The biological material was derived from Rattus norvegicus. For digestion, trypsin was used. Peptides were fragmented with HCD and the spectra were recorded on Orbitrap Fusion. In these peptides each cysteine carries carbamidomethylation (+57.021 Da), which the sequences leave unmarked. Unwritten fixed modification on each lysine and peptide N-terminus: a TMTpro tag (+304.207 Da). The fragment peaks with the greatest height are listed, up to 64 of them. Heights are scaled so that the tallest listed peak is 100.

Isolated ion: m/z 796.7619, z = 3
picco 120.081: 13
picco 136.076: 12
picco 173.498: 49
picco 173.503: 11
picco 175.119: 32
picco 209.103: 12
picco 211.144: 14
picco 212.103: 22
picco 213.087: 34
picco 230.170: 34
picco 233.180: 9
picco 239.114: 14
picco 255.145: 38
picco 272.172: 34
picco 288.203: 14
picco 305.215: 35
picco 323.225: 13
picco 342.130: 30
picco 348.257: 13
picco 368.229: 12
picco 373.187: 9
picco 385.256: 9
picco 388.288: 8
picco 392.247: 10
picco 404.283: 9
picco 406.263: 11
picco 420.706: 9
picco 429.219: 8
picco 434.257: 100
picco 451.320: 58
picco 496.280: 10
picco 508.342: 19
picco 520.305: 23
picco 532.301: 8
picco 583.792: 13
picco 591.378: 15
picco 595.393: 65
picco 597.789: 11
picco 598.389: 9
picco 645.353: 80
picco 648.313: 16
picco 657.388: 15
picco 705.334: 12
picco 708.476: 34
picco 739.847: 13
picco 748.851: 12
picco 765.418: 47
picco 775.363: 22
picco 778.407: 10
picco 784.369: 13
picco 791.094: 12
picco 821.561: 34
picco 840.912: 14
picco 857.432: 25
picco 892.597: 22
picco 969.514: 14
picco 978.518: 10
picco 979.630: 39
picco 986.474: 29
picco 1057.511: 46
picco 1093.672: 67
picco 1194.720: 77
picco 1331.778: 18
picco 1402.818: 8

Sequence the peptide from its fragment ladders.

The neutral mass calculated from the precursor m/z 796.7619 and charge 3+ is 2387.264 Da.

The y ions, taken from the C-terminus, build up from water plus a proton (19.018):
y1 175.119: +156.101 = R
y2 272.172: +97.053 = P
y3 385.256: +113.084 = L/I
y5 595.393: +210.137 = a gap consistent with L/I + P
y6 708.476: +113.083 = L/I
y7 821.561: +113.085 = L/I
y8 892.597: +71.036 = A
y9 979.630: +87.033 = S
y10 1093.672: +114.042 = N
y11 1194.720: +101.048 = T
y12 1331.778: +137.058 = H
y13 1402.818: +71.040 = A
What remains between the final y ion and the whole peptide (MH+)? 985.45 = unidentified residues

b series read N-terminus first; origin at a proton (1.007):
b1 434.257: +433.250 = E with the terminal +304.21
b3 645.353: +211.096 = a gap consistent with N + P
b5 857.432: +212.079 = a gap consistent with D + P
b6 986.474: +129.042 = E
b7 1057.511: +71.037 = A

Putting the steps together: E[211.096 Da][212.079 Da]EAHTNSALL[210.137 Da]LPR. This is not a full sequence. Read L as L or I.

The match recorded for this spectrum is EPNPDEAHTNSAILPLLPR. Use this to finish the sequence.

PN accounts for the 211.096 gap (calc. 211.096).
PD accounts for the 212.079 gap (calc. 212.080).
PL accounts for the 210.137 gap (calc. 210.137).
Peptide mass: 2387.277 Da (calculated).

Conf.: 0.99
Peak annotations:
- y1, 175.12
- internal-AH, 209.10
- internal-LP, 211.14
- internal-PN, 212.10
- internal-PD, 213.09
- internal-HT, 239.11
- y2-NH3, 255.15
- y2, 272.17
- tag ion, 305.22
- internal-PDE, 342.13
- y3-NH3, 368.23
- y3, 385.26
- a1, 406.26
- b1, 434.26
- y5, 595.39
- b8^2+, 597.79
- b3, 645.35
- b9^2+, 648.31
- y12-H2O^2+, 657.39
- b10^2+, 705.33
- y6, 708.48
- b11-H2O^2+, 739.85
- b11^2+, 748.85
- b12-H2O^2+, 775.36
- b12^2+, 784.37
- precursor-NH3^3+, 791.09
- y7, 821.56
- b13^2+, 840.91
- b5, 857.43
- y8, 892.60
- y18-NH3^2+, 969.51
- y9, 979.63
- b6, 986.47
- b7, 1057.51
- y10, 1093.67
- y11, 1194.72
- y12, 1331.78
- y13, 1402.82